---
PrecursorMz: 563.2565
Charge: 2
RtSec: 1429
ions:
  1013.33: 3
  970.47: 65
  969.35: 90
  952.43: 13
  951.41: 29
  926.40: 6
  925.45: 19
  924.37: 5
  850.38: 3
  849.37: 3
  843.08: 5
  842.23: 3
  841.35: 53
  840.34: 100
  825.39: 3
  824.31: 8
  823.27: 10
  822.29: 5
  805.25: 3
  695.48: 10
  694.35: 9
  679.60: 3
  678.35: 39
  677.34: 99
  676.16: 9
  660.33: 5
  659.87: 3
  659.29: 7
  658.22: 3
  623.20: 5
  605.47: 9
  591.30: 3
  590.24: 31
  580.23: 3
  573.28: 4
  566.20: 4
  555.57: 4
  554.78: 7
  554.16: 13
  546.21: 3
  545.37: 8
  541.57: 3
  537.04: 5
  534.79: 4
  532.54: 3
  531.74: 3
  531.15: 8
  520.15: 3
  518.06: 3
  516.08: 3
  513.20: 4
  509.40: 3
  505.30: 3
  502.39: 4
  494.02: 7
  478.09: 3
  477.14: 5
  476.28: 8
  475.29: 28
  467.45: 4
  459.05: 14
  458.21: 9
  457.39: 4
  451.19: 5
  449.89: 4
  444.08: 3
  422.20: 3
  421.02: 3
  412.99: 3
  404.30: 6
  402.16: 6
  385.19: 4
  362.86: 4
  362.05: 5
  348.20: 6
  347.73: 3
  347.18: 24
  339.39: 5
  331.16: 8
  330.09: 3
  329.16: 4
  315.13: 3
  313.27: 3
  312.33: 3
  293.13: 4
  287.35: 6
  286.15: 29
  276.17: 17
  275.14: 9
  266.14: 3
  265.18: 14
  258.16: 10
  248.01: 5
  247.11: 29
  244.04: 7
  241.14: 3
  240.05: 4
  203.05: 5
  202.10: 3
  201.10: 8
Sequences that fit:
1. GVEYSDQAEK 99%
Molecular formula: C47H72N12O20
Error: -0.1 ppm
Backbone bonds with an ion: 7 of 9
Observed mass: 1124.498 Da
Fragment assignments: [(258.16, "a3 or y2-H2O"), (276.17, "y2"), (286.15, "b3"), (329.16, "y3-H2O"), (347.18, "y3"), (458.21, "y4-NH3"), (475.29, "y4"), (476.28, "y4 13C"), (554.16, "precursor-H2O++"), (573.28, "y5-NH3"), (590.24, "y5"), (591.30, "y5 13C"), (659.29, "y6-H2O"), (677.34, "y6"), (678.35, "y6 13C"), (823.27, "y7-NH3"), (840.34, "y7"), (841.35, "y7 13C"), (951.41, "y8-H2O or a9"), (969.35, "y8"), (970.47, "y8 13C")]

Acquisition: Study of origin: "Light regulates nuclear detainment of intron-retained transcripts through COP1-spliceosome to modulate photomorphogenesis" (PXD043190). This one is from Arabidopsis thaliana. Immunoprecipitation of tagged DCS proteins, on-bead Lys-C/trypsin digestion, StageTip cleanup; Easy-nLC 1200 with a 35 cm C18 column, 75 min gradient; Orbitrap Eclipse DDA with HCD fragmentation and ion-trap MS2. Protease used: trypsin. Tandem mass spectra were obtained by HCD. Expect fragment mass errors of up to 0.5 m/z.